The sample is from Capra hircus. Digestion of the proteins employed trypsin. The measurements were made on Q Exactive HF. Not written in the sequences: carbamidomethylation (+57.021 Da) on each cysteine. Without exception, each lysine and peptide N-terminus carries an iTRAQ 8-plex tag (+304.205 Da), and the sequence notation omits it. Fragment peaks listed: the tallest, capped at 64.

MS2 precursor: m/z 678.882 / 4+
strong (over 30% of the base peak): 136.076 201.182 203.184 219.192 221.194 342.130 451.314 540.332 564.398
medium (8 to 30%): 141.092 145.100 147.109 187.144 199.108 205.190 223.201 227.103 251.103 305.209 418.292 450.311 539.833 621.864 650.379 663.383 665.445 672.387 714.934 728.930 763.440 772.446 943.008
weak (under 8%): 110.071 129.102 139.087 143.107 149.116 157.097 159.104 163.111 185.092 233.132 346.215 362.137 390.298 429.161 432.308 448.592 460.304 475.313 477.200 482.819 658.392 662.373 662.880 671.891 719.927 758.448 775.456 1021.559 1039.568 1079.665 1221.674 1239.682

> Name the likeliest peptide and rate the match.
LGGKDYTLSPEDYTLK
Reliability: 99%

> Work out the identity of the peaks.
136.076 Y immonium, 157.097 SP-CO internal, 185.092 SP internal, 199.108 PE-CO internal, 227.103 PE internal, 305.209 whole tag, 342.130 PED internal, 390.298 a1, 418.292 b1, 429.161 SPED internal, 451.314 y1, 475.313 b2, 482.819 b4 2+, 540.332 b5 2+, 564.398 y2, 621.864 b6 2+, 662.373 GGKD internal, 663.383 b7-H2O 2+, 665.445 y3, 672.387 b7 2+, 719.927 b8-H2O 2+, 728.930 b8 2+, 763.440 b9-H2O 2+, 772.446 b9 2+, 943.008 b12 2+, 1079.665 b5

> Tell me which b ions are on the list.
b1, b2, b4, b5, b6, b7, b8, b9 and b12.

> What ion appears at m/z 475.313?
m/z 475.313 corresponds to b2, i.e. the first 2 residues (LG), charge 1+.

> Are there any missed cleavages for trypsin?
1 in total, after K4.

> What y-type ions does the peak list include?
y1, y2 and y3.